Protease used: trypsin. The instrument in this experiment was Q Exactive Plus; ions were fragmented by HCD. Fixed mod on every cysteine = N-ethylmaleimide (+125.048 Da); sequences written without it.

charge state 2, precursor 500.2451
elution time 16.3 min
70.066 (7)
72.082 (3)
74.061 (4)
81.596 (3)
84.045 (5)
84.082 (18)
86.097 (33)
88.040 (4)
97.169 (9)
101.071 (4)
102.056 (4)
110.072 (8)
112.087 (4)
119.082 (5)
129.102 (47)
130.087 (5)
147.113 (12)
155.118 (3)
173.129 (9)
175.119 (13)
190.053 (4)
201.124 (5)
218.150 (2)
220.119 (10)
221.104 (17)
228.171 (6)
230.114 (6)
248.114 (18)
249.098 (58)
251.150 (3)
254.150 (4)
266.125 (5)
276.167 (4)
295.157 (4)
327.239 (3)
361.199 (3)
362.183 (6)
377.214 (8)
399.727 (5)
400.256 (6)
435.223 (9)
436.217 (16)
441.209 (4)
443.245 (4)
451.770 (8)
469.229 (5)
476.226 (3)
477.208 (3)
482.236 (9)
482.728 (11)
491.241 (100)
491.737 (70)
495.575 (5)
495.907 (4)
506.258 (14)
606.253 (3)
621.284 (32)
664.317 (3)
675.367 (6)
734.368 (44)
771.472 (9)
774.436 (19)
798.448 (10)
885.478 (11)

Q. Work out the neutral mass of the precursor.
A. Applying (m/z − 1.00728) × 2 yields 998.476 Da.

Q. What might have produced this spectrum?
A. QHLDETTR
Confidence in the match: 0.99

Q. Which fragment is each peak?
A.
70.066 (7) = unassigned
72.082 (3) = unassigned
74.061 (4) = immonium T
81.596 (3) = unassigned
84.045 (5) = immonium E-H2O
84.082 (18) = unassigned
86.097 (33) = immonium L/I
88.040 (4) = immonium D
97.169 (9) = unassigned
101.071 (4) = a1
102.056 (4) = immonium E
110.072 (8) = immonium H
112.087 (4) = immonium R-NH3
119.082 (5) = unassigned
129.102 (47) = unassigned
130.087 (5) = unassigned
147.113 (12) = unassigned
155.118 (3) = unassigned
173.129 (9) = unassigned
175.119 (13) = y1
190.053 (4) = unassigned
201.124 (5) = unassigned
218.150 (2) = unassigned
220.119 (10) = unassigned
221.104 (17) = unassigned
228.171 (6) = unassigned
230.114 (6) = unassigned
248.114 (18) = b2-H2O
249.098 (58) = b2-NH3
251.150 (3) = int(HL)
254.150 (4) = unassigned
266.125 (5) = b2
276.167 (4) = y2
295.157 (4) = unassigned
327.239 (3) = unassigned
361.199 (3) = b3-H2O
362.183 (6) = b3-NH3
377.214 (8) = y3
399.727 (5) = unassigned
400.256 (6) = unassigned
435.223 (9) = unassigned
436.217 (16) = y7 2+
441.209 (4) = unassigned
443.245 (4) = unassigned
451.770 (8) = unassigned
469.229 (5) = unassigned
476.226 (3) = b4-H2O
477.208 (3) = b4-NH3
482.236 (9) = unassigned
482.728 (11) = unassigned
491.241 (100) = prec-H2O 2+
491.737 (70) = prec-NH3 2+
495.575 (5) = unassigned
495.907 (4) = unassigned
506.258 (14) = y4
606.253 (3) = b5-NH3
621.284 (32) = y5
664.317 (3) = unassigned
675.367 (6) = unassigned
734.368 (44) = y6
771.472 (9) = unassigned
774.436 (19) = unassigned
798.448 (10) = unassigned
885.478 (11) = unassigned

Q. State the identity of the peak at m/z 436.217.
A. The signal at m/z 436.217 corresponds to y7 2+, namely the last 7 residues (HLDETTR), charge 2+.

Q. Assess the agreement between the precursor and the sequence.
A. -2.5 ppm, based on a calculated m/z of 500.2463.